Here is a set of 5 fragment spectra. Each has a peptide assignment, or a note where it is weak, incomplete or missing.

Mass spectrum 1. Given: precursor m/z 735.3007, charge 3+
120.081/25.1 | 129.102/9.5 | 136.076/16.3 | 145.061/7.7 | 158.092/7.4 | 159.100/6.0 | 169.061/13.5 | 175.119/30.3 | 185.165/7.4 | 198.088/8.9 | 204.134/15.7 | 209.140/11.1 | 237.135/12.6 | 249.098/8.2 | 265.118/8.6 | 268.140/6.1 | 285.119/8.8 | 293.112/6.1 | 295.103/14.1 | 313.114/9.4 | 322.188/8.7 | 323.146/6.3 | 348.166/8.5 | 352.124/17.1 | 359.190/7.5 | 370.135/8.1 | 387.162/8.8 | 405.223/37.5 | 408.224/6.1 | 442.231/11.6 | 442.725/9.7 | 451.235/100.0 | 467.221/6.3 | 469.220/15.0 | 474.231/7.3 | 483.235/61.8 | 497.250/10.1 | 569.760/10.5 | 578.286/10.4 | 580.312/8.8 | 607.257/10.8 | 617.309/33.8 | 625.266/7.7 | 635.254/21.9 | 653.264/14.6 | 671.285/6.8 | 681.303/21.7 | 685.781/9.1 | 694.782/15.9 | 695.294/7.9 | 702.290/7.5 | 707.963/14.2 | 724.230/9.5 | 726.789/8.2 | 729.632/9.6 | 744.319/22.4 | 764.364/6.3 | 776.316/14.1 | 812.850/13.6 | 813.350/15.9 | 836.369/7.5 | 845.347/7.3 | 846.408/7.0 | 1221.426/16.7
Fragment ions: {"175.119": "y1", "322.188": "y2", "469.220": "y3", "681.303": "y5", "483.235": "y7^2+", "726.789": "y10^2+", "776.316": "y11^2+", "653.264": "b7", "158.092": "y1-NH3", "405.223": "y3-CH4SO", "451.235": "y7-CH4SO^2+", "474.231": "y7-H2O^2+", "694.782": "y10-CH4SO^2+", "744.319": "y11-CH4SO^2+", "169.061": "b2-H2O", "313.114": "b4-H2O", "370.135": "b5-H2O", "635.254": "b7-H2O", "1221.426": "b11-H2O", "625.266": "a7", "323.146": "internal GQH", "497.250": "internal DQRP", "120.081": "Imm-F", "136.076": "Imm-Y"}
Proposed peptide: EGGSGQHVEY(+79.97)DQRPDM(+15.99)FR
Conf.: 90%

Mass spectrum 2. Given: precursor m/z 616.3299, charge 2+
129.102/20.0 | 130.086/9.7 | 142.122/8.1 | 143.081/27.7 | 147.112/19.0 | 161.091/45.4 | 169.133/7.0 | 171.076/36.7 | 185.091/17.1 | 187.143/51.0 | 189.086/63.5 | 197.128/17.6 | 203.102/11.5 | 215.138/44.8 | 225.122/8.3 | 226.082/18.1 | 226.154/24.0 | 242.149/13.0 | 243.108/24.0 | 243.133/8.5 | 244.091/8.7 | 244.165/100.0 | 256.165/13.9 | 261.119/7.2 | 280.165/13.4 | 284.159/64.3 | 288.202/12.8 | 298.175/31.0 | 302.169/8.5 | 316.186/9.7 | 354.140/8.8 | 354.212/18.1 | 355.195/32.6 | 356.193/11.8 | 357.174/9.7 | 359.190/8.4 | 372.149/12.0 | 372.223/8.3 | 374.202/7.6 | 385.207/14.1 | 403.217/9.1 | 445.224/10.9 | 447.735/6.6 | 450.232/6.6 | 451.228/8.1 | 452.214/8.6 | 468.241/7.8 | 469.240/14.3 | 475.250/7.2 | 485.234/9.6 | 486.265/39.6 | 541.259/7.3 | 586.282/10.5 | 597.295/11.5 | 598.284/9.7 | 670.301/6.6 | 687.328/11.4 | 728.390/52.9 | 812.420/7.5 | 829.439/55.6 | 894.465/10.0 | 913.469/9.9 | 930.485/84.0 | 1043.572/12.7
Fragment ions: {"147.112": "y1", "244.165": "y2", "372.223": "y3", "486.265": "y4", "728.390": "y6", "829.439": "y7", "930.485": "y8", "1043.572": "y9", "189.086": "b2", "302.169": "b3", "403.217": "b4", "129.102": "y1-H2O", "130.086": "y1-NH3", "226.154": "y2-H2O", "354.212": "y3-H2O", "355.195": "y3-NH3", "469.240": "y4-NH3", "598.284": "y5-NH3", "171.076": "b2-H2O", "284.159": "b3-H2O", "385.207": "b4-H2O", "161.091": "a2", "185.091": "internal TT-H2O", "187.143": "internal TI-CO", "197.128": "internal TI-H2O", "203.102": "internal TT", "215.138": "internal TI", "243.108": "internal NQ", "243.133": "internal LQ(+0.98)", "244.091": "internal Q(+0.98)N", "298.175": "internal TIT-H2O", "316.186": "internal TIT", "357.174": "internal LQ(+0.98)N", "372.149": "internal Q(+0.98)NQ", "445.224": "internal TTLQ(+0.98)", "485.234": "internal LQ(+0.98)NQ"}
Proposed peptide: STITTLQ(+0.98)NQPK
Conf.: 95%

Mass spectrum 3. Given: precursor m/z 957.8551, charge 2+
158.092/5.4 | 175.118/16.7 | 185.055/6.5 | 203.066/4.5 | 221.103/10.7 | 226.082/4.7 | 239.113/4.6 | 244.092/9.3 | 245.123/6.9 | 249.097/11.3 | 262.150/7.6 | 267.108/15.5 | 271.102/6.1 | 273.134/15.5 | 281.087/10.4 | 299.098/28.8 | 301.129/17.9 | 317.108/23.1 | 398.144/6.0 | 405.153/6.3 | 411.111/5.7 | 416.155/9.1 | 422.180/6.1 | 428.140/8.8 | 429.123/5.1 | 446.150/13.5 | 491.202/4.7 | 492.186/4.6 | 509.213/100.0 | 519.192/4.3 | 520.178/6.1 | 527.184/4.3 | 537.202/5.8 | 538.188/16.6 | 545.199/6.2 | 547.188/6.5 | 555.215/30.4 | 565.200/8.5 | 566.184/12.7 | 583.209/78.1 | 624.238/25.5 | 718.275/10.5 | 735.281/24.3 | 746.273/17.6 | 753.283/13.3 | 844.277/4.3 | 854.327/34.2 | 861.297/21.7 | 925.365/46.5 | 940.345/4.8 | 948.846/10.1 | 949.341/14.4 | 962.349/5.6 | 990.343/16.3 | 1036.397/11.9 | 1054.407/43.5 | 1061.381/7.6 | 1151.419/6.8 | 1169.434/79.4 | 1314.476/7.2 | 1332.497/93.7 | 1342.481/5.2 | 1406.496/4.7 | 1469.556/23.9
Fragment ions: {"175.118": "y1", "262.150": "y2", "422.180": "y3", "509.213": "y4", "624.238": "y5", "753.283": "y6", "854.327": "y7", "925.365": "y8", "1054.407": "y9", "1169.434": "y10", "1332.497": "y11", "1469.556": "y12", "735.281": "y12^2+", "203.066": "b2", "317.108": "b3", "446.150": "b4", "583.209": "b5", "746.273": "b6", "861.297": "b7", "990.343": "b8", "1061.381": "b9", "1406.496": "b12", "158.092": "y1-NH3", "245.123": "y2-NH3", "405.153": "y3-NH3", "491.202": "y4-H2O", "492.186": "y4-NH3", "1036.397": "y9-H2O", "519.192": "y9-NH3^2+", "1151.419": "y10-H2O", "1314.476": "y11-H2O", "185.055": "b2-H2O", "299.098": "b3-H2O", "428.140": "b4-H2O", "429.123": "b4-NH3", "565.200": "b5-H2O", "566.184": "b5-NH3", "844.277": "b7-NH3", "555.215": "a5", "718.275": "a6", "962.349": "a8", "948.846": "parent-H2O^2+", "949.341": "parent-NH3^2+", "226.082": "internal NE-H2O", "239.113": "internal EH-CO", "244.092": "internal NE", "249.097": "internal EH-H2O", "267.108": "internal EH", "273.134": "internal HY-CO", "301.129": "internal HY", "416.155": "internal HYD", "545.199": "internal EHYD"}
Proposed peptide: (+27.99)-SSNEHYDEATEDSC(+57.02)SR
Conf.: 70%
Alternatives: SS(+27.99)NEHYDEATEDSC(+57.02)SR (prob. 10%); S(+27.99)SNEHYDEATEDSC(+57.02)SR (prob. 10%)
The site of the modification is ambiguous.

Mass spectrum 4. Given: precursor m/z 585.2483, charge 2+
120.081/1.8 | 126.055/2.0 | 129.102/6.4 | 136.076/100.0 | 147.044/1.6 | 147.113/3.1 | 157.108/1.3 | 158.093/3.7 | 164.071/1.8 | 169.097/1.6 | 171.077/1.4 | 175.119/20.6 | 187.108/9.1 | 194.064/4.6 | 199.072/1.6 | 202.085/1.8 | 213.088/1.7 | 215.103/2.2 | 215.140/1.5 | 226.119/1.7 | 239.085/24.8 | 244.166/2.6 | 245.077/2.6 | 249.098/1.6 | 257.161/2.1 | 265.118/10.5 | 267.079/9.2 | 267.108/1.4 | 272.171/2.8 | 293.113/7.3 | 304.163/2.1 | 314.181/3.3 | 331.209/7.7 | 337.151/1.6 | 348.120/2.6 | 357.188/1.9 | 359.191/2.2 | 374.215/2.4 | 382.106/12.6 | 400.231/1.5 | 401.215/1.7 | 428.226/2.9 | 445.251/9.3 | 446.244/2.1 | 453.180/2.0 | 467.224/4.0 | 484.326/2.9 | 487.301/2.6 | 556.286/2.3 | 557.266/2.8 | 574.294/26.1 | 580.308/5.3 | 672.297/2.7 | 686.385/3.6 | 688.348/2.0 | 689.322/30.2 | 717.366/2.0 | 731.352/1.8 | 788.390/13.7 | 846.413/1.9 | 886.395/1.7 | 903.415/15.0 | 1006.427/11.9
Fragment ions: {"175.119": "y1", "331.209": "y3", "445.251": "y4", "574.294": "y5", "689.322": "y6", "788.390": "y7", "903.415": "y8", "1006.427": "y9", "267.079": "b2", "382.106": "b3", "157.108": "y1-H2O", "158.093": "y1-NH3", "257.161": "y2-NH3", "314.181": "y3-NH3", "428.226": "y4-NH3", "556.286": "y5-H2O", "557.266": "y5-NH3", "672.297": "y6-NH3", "886.395": "y8-NH3", "239.085": "a2", "187.108": "internal DV-CO", "215.103": "internal DV", "245.077": "internal DE", "136.076": "Imm-Y"}
Proposed peptide: YCDVDENGVR
Conf.: 99%

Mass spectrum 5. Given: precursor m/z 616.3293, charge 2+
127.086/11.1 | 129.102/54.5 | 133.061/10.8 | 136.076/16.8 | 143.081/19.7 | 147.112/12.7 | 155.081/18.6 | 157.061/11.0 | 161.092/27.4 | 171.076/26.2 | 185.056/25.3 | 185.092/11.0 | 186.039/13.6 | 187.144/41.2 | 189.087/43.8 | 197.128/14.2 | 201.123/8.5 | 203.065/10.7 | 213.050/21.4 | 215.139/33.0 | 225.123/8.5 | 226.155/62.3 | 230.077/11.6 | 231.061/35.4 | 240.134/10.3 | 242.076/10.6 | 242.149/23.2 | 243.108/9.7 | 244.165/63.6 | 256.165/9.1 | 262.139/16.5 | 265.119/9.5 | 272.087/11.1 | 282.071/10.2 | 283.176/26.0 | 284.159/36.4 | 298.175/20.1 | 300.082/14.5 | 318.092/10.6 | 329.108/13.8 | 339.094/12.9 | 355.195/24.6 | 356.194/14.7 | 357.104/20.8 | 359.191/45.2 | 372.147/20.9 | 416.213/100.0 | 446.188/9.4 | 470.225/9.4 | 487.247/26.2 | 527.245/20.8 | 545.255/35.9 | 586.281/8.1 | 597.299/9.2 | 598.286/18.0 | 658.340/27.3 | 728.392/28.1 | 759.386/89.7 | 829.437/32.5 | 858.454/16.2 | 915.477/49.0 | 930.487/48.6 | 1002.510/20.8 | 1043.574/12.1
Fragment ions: {"147.112": "y1", "244.165": "y2", "487.247": "y4", "728.392": "y6", "829.437": "y7", "930.487": "y8", "1043.574": "y9", "189.087": "b2", "129.102": "y1-H2O", "226.155": "y2-H2O", "355.195": "y3-NH3", "470.225": "y4-NH3", "598.286": "y5-NH3", "171.076": "b2-H2O", "284.159": "b3-H2O", "161.092": "a2"}
Proposed peptide: STITTLQN(+0.98)QPK
Conf.: 55%
Alternatives: STITTLQNQ(+0.98)PK (prob. 45%)
The site of the modification is ambiguous.

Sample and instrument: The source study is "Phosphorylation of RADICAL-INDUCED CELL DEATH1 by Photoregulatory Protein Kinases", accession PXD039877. Organism: Arabidopsis thaliana. The study asks which kinases phosphorylate the plant transcriptional co-regulator RCD1 and where. Recombinant GST-RCD1 was phosphorylated in vitro by each of four photoregulatory protein kinases (PPK1-4) or left without kinase, and phosphopeptides were mapped by LC-MS/MS; an in vivo immunoprecipitate of RCD1 from Arabidopsis was also analysed. Sample conditions: material: recombinant GST-RCD1 protein; treatment: in vitro kinase assay with GST-PPK1; extract: TiO2 phosphopeptide enrichment. Proteolysis was carried out with trypsin. Acquisition: HCD on Q Exactive HF.